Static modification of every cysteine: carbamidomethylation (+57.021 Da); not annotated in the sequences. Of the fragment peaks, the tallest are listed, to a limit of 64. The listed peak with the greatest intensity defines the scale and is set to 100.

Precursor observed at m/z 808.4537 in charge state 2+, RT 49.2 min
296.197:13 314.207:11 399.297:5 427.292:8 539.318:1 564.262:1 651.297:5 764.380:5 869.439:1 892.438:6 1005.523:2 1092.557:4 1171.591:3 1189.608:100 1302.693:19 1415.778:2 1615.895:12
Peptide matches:
- ISILPSLQLSQDSSK [secure]
Elemental formula: C70H122N18O25
Monoisotopic mass: 1614.8829 Da
Error: +6.2 ppm
Backbone bonds with an ion: 9 of 14
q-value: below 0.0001
Measured neutral mass: 1614.893 Da
Order not shown by the fragments: I1-S2, Q11-K15
Explained peaks: 564.262 is y5, 651.297 is y6, 764.380 is y7, 892.438 is y8, 1005.523 is y9, 1092.557 is y10, 1189.608 is y11, 1302.693 is y12, 1415.778 is y13, 314.207 is b3, 427.292 is b4, 1171.591 is y11-H2O, 296.197 is b3-H2O, 399.297 is a4, 1615.895 is precursor, 539.318 is PSLQL internal

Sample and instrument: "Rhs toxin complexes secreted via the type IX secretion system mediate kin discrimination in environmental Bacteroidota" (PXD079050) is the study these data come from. Sample organism: Chryseobacterium nematophagum. Conditions of this sample: material: culture supernatant (secreted proteins); genotype: wild type; time: overnight culture; extract: TCA precipitation. The peptides come from proteins digested with trypsin. The experiment used timsTOF HT as its mass spectrometer.